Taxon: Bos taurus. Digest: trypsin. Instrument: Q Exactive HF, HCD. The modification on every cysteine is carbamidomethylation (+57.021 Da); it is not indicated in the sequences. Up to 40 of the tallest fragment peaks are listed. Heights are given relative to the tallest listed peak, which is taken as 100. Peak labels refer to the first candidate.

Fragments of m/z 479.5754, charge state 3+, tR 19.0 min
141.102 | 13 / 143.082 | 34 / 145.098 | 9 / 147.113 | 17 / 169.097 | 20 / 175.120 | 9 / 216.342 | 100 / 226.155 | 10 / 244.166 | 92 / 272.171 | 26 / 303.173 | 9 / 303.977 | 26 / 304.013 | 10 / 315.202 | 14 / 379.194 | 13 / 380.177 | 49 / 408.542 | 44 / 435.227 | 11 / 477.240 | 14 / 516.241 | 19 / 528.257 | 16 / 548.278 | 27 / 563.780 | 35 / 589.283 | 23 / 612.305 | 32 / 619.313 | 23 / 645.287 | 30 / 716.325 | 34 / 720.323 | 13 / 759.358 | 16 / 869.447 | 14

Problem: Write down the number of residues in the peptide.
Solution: Its length is 15 residues.

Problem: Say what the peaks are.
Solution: 147.113 = y1 +K; 244.166 = y2 +P; 315.202 = y3 +A; 869.447 = y8; 435.227 = y8^2; 528.257 = y10^2 +GE; 563.780 = y11^2 +A; 612.305 = y12^2 +P; 408.542 = y12^3; 143.082 = b2 +AA; 226.155 = y2-18

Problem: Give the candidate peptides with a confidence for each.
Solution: AAAPAGEPDRADAPK
Certainty: 99%
Competing matches: none found